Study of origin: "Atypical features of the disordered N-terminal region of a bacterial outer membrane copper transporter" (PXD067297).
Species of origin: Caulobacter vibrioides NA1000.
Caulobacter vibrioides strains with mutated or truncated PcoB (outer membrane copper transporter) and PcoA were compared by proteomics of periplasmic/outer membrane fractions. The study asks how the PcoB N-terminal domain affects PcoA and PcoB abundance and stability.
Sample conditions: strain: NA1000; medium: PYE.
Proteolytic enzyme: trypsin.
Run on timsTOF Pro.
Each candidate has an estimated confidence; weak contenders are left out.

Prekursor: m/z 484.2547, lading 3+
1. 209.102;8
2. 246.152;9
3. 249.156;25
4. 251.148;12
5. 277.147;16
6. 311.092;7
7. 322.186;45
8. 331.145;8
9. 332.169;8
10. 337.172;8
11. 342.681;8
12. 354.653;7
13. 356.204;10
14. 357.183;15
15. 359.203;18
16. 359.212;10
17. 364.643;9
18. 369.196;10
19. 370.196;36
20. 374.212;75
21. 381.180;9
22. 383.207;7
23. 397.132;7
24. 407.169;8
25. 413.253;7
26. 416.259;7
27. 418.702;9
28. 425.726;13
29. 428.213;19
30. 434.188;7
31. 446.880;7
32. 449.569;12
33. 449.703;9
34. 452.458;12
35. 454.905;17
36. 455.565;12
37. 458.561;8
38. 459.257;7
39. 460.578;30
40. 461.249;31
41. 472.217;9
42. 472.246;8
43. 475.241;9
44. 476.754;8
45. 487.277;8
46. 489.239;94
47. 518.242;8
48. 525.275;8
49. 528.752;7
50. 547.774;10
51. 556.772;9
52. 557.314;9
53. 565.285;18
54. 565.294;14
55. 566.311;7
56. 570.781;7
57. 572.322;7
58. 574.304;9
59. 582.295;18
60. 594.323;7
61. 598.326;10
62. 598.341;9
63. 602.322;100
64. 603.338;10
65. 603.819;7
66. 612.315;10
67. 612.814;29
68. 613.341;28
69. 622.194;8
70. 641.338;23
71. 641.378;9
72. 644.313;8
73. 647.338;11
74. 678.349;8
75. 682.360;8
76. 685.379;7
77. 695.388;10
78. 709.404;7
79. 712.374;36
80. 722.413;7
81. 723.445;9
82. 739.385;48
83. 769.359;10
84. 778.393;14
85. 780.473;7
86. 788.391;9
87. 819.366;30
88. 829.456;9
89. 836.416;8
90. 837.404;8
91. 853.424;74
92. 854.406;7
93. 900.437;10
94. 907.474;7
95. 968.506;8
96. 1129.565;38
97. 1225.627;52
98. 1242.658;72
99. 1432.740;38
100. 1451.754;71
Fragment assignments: 246.152: y2, 374.212: y3, 489.239: y4, 602.322: y5, 739.385: y6, 370.196: y6^2, 853.424: y7, 1129.565: y9, 565.294: y9^2, 1242.658: y10, 460.578: y11^3, 209.102: b2, 322.186: b3, 598.341: b5, 712.374: b6, 356.204: y3-H2O, 357.183: y3-NH3, 472.217: y4-NH3, 836.416: y7-NH3, 418.702: y7-NH3^2, 475.241: y8-NH3^2, 556.772: y9-NH3^2, 1225.627: y10-NH3, 251.148: internal HL, 428.213: internal LDQA
Peptide: AHLYLNHLDQAR (secure)
Mods: none | Calculated mass: 1449.7477 Da | Precursor mass error: -3.7 ppm | Explained intensity: 49% | Bond coverage: 9 of 11 | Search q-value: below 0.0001 | Organism: Caulobacter vibrioides | Termini: one end was not made by the enzyme | Stretches of unproven order: Y4-L5, A11-R12